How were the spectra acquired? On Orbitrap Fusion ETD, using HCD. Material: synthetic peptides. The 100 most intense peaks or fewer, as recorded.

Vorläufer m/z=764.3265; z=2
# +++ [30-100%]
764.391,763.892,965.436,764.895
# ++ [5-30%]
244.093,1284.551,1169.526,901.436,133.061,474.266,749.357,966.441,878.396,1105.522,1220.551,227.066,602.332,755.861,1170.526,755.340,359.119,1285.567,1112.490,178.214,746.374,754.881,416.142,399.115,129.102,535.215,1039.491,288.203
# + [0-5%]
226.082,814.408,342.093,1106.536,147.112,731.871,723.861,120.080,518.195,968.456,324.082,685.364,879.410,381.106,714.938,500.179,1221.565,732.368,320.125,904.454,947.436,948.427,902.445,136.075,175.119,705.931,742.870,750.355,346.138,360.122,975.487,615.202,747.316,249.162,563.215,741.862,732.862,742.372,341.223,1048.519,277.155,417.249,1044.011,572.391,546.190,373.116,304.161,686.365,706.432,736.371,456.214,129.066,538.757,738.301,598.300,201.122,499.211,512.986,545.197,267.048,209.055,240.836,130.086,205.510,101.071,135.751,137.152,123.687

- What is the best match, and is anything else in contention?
  - DQDGFSEM[Oxidation]QGERL (99%)

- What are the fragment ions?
  y(8) 965.44; b(2) 244.09; y(11) 1284.55; y(10) 1169.53; y(8)-CH4SO 901.44; y(4) 474.27; y(6) 749.36; y(8) isotope 966.44; y(7) 878.40; y(10)-CH4SO 1105.52; y(11)-CH4SO 1220.55; b(2)-NH3 227.07; y(5) 602.33; y(10) isotope 1170.53; b(3) 359.12; y(11) isotope 1285.57; y(9) 1112.49; b(4) 416.14; b(4)-NH3 399.12; a(5) 535.22; y(2) 288.20; b(2)-H2O 226.08; y(7)-CH4SO 814.41; b(3)-NH3 342.09; y(10)-CH4SO isotope 1106.54; imm(F) 120.08; y(6)-CH4SO 685.36; y(7) isotope 879.41; y(11)-CH4SO isotope 1221.57; int(DGF) 320.13; y(8)-H2O 947.44; y(8)-H2O isotope 948.43; y(8)-CH4SO isotope 902.45; y(6) isotope 750.36; b(3) isotope 360.12; b(5) 563.22; y(9)-CH4SO 1048.52; y(3) 417.25; b(5)-NH3 546.19; y(6)-CH4SO isotope 686.37; b(5)-H2O 545.20; imm(Q) 101.07

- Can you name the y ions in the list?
  y2, y3, y4, y5, y6, y7, y8, y9, y10 and y11.